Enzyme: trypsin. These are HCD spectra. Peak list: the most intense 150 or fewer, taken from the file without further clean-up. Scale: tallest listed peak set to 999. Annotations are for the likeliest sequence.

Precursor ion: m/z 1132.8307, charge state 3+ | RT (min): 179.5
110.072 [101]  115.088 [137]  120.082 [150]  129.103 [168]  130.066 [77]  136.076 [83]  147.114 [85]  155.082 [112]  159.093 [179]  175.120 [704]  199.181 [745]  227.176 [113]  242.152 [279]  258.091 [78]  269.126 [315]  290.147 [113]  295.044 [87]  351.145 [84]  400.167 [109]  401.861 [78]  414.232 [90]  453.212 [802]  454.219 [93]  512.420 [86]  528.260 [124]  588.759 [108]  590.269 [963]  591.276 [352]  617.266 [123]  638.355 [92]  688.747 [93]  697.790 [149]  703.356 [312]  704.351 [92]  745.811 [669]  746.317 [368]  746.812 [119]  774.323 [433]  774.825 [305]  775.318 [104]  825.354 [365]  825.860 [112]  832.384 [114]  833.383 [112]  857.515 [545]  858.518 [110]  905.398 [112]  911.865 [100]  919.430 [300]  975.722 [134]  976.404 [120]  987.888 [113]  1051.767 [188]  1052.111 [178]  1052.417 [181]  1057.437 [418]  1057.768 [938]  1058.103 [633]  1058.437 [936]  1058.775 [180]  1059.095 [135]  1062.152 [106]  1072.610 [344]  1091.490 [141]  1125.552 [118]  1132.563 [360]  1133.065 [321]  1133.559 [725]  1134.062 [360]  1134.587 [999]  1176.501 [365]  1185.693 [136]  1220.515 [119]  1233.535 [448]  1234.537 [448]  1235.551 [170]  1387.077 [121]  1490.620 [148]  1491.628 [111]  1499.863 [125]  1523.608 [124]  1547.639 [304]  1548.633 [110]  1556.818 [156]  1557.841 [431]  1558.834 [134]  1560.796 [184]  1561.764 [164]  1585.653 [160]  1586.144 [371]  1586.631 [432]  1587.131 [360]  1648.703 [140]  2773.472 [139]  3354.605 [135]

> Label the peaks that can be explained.
110.072 imm. H
120.082 imm. F
136.076 imm. Y
155.082 PG internal
159.093 imm. W
175.120 y1
199.181 a2
227.176 b2
258.091 PC[Carbamidomethyl] internal
269.126 PGN internal
290.147 y2
400.167 PGNM internal
453.212 y3
454.219 y3 iso1
528.260 PGNMK internal
588.759 y9 2+
590.269 y4
591.276 y4 iso1
617.266 y10 2+
703.356 y5
745.811 y12 2+
746.317 y12 2+ iso1
774.323 y13 2+
774.825 y13 2+ iso1
832.384 y6
833.383 y6 iso1
919.430 y7
976.404 y17 2+
1057.437 y27 3+
1057.768 y27 3+ iso1
1058.103 y27 3+ iso2
1058.437 y27 3+ iso3
1176.501 y9
1233.535 y10
1234.537 y10 iso1
1235.551 y10 iso2
1490.620 y12
1491.628 y12 iso1
1547.639 y13
1548.633 y13 iso1
1585.653 y27 2+
1586.144 y27 2+ iso1
1648.703 y14

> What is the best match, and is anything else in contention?
ILPGNMKDNFWEMGDTGPC[Carbamidomethyl]GPC[Carbamidomethyl]SEIHYDR (confidence 99%)